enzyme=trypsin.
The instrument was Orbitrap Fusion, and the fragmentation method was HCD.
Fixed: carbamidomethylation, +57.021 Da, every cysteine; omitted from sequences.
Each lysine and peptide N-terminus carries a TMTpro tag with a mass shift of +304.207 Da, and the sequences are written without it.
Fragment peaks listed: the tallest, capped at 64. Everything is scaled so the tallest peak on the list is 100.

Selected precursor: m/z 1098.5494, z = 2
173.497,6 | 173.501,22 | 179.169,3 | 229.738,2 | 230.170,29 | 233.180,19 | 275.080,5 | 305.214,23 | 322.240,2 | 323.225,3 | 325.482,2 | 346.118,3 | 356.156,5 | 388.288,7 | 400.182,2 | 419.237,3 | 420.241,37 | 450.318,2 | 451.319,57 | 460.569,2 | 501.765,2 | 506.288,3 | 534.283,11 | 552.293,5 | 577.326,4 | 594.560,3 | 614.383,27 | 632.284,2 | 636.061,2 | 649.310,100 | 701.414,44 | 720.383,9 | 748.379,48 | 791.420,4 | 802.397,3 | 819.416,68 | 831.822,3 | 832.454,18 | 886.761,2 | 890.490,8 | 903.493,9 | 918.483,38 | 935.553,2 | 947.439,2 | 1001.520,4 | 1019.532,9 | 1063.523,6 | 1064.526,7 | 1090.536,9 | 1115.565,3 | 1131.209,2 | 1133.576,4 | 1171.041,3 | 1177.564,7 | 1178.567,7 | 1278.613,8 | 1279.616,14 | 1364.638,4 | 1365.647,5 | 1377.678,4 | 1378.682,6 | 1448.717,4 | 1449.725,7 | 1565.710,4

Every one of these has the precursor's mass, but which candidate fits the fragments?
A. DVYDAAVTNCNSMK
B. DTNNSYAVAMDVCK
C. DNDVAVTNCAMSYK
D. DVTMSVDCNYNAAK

Best fit: C
How many b and y ions match? 2 for A, 2 for B, 19 for C and 2 for D.

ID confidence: 0.99
Peak assignments: 275.080 internal NC; 305.214 cleaved tag; 346.118 internal NCA; 400.182 internal NDVA; 420.241 b1; 451.319 y1; 506.288 a2; 534.283 b2; 614.383 y2; 632.284 b3-NH3; 649.310 b3; 701.414 y3; 720.383 a4; 748.379 b4; 791.420 a5; 819.416 b5; 832.454 y4; 890.490 a6; 903.493 y5; 918.483 b6; 1001.520 b7-H2O; 1019.532 b7; 1063.523 y6; 1064.526 y6 13C; 1115.565 b8-H2O; 1133.576 b8; 1177.564 y7; 1178.567 y7 13C; 1278.613 y8; 1364.638 b10; 1365.647 b10 13C; 1377.678 y9; 1378.682 y9 13C; 1448.717 y10; 1449.725 y10 13C